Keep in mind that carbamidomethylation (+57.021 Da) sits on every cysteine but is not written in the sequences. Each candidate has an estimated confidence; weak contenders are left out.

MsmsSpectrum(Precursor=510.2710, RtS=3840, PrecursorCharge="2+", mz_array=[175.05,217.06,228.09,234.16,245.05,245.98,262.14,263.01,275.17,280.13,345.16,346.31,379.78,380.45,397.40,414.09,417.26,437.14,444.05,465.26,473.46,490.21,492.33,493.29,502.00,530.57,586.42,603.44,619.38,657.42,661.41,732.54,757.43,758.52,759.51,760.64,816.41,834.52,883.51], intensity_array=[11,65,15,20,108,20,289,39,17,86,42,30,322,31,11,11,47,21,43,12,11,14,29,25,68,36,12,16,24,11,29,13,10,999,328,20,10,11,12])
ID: FNPMIAAAGK (99%)
Error: +0.5 ppm
Share of listed intensity explained: 74%
Bonds covered: 4 of 9
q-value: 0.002
Precursor neutral mass: 1018.527 Da
Residues the ladder does not order: F1-N2, M4-I5, A7-K10
Assigned peaks:
b2-NH3 245.05
b2 262.14
y4 346.31
y8^2 379.78
y5 417.26
y7 661.41
y8 758.52
y8 13C 759.51

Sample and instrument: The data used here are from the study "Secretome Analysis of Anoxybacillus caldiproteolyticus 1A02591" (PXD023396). The origin of the sample is Thermaerobacillus caldiproteolyticus. Conditions of this sample: strain: 1A02591; material: culture supernatant (secretome); medium: casein medium (0.3% casein, 0.2% yeast extract, artificial seawater, pH 7.5); time: 12 h growth at 55°C; extract: TCA/acetone precipitated proteins, trypsin digest; genome: JAEILW000000000. enzyme=trypsin. Data were collected with CID fragmentation on LTQ Orbitrap Elite. Fragment masses are of low resolution, good to about 0.5 m/z.